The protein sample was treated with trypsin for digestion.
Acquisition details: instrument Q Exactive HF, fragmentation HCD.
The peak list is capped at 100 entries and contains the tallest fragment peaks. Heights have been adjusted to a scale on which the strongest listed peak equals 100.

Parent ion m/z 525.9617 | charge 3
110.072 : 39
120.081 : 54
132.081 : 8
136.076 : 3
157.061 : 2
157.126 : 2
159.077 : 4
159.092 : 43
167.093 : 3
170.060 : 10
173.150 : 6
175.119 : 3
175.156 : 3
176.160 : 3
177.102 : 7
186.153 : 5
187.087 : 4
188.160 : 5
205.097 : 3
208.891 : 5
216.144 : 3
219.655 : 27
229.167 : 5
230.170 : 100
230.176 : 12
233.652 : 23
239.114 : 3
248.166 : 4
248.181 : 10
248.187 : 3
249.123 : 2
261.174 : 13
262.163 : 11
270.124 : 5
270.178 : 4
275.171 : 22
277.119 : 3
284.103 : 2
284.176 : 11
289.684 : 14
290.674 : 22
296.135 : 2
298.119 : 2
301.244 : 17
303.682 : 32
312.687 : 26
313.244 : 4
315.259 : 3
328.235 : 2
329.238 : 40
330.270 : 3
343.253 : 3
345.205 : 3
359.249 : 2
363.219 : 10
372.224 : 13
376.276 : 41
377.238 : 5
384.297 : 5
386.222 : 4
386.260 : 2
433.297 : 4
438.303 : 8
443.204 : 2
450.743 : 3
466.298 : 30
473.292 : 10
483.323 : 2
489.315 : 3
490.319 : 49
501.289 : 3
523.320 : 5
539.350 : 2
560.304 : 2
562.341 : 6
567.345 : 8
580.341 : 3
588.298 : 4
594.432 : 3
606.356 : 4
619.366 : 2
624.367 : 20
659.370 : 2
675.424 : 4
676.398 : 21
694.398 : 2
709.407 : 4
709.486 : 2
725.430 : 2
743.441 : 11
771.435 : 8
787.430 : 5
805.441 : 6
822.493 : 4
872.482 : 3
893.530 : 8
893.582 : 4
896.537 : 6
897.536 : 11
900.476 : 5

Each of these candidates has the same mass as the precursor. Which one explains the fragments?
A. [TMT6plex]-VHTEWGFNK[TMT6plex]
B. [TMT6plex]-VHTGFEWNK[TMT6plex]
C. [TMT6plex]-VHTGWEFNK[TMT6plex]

B

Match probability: 99%
Fragment matches: 110.072 (imm(H)), 120.081 (imm(F)), 159.077 (int TG), 159.092 (imm(W)), 177.102 (int GF-CO), 205.097 (int GF), 230.170 (cleaved tag), 233.652 (b(2)²⁺), 239.114 (int HT), 249.123 (int FE-CO), 275.171 (b(3)-H2O²⁺), 277.119 (int FE), 284.176 (b(3)²⁺), 296.135 (int HTG), 301.244 (a(1)), 303.682 (b(4)-H2O²⁺), 312.687 (b(4)²⁺), 329.238 (b(1)), 359.249 (y(1)-NH3), 376.276 (y(1)), 386.222 (b(5)²⁺), 438.303 (a(2)), 443.204 (int HTGF), 450.743 (b(6)²⁺), 466.298 (b(2)), 473.292 (y(2)-NH3), 490.319 (y(2)), 539.350 (a(3)), 567.345 (b(3)), 606.356 (b(4)-H2O), 624.367 (b(4)), 659.370 (y(3)-NH3), 676.398 (y(3)), 743.441 (a(5)), 771.435 (b(5)), 787.430 (y(4)-H2O), 805.441 (y(4)), 872.482 (a(6)), 900.476 (b(6))